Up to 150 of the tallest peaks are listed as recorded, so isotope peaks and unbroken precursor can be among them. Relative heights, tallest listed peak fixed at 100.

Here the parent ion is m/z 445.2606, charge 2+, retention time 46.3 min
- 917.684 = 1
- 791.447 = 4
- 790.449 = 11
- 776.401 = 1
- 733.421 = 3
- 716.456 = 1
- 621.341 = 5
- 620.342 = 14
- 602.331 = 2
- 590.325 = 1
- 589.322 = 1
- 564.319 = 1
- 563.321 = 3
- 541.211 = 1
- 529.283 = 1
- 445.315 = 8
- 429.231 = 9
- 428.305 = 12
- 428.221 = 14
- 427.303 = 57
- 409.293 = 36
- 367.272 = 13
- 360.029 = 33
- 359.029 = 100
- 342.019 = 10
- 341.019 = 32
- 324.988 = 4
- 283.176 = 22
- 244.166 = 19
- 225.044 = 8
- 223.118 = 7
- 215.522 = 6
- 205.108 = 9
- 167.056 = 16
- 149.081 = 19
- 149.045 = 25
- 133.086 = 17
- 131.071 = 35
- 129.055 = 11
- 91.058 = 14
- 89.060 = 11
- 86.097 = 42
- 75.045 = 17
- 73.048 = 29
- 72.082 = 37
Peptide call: VGLGFATPK
Confidence in the match: confident, 99%
Alternative assignments: none close
PTMs: none
Elemental formula: C42H68N10O11
Precursor error: -0.3 ppm
Intensity explained: 19%
Backbone bonds with an ion: 5 of 8
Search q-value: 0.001
Protein match: 40S ribosomal protein S11, putative (PF3D7_0317600, O77381)
Location: 41-49
Taxon: Plasmodium falciparum
Residues whose order the peaks leave open: F5-T7, P8-K9
Matched peaks:
m/z 86.097: imm L/I
m/z 72.082: imm V
m/z 244.166: y2
m/z 620.342: y6
m/z 790.449: y8
m/z 621.341: y6 13C
m/z 791.447: y8 13C
m/z 563.321: y5
m/z 733.421: y7
m/z 602.331: y6-H2O

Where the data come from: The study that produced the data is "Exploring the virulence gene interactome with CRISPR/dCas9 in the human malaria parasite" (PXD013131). Sample from Plasmodium falciparum 3D7. The proteins had been digested by trypsin. Spectra were recorded on Q Exactive HF-X using HCD fragmentation.